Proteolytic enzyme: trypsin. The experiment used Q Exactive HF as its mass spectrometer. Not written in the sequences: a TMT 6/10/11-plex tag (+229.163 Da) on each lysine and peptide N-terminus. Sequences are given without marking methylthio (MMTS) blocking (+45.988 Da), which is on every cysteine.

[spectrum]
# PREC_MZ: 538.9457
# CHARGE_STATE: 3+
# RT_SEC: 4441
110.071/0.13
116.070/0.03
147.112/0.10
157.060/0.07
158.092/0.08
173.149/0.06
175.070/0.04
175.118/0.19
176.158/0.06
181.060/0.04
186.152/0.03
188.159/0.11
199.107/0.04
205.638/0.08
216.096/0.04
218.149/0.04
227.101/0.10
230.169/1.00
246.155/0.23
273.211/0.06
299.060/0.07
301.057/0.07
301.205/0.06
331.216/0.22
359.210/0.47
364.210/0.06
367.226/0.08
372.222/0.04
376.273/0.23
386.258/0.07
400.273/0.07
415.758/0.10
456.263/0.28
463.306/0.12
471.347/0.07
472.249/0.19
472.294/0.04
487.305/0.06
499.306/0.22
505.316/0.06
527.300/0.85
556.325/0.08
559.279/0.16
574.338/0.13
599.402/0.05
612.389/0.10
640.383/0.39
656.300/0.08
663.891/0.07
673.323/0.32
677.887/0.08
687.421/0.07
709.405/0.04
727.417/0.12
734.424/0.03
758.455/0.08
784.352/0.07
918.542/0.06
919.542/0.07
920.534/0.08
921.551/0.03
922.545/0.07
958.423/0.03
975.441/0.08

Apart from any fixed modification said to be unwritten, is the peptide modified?
Negative.

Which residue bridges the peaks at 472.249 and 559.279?
With a residue mass of 87.032, serine (S) matches the gap of 87.030.

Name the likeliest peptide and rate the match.
EPAISSQNSPEAR (0.99)

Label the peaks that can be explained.
157.060  internal-SS-H2O
158.092  y1-NH3
175.070  internal-SS
175.118  y1
199.107  internal-PE-CO
216.096  internal-SQ
227.101  internal-PE
230.169  cleaved tag
246.155  y2
331.216  a1
359.210  b1
456.263  b2
472.249  y4
499.306  a3
527.300  b3
559.279  y5
612.389  a4
640.383  b4
656.300  y6-NH3
673.323  y6
709.405  b5-H2O
727.417  b5
784.352  y7-NH3
958.423  y9-NH3
975.441  y9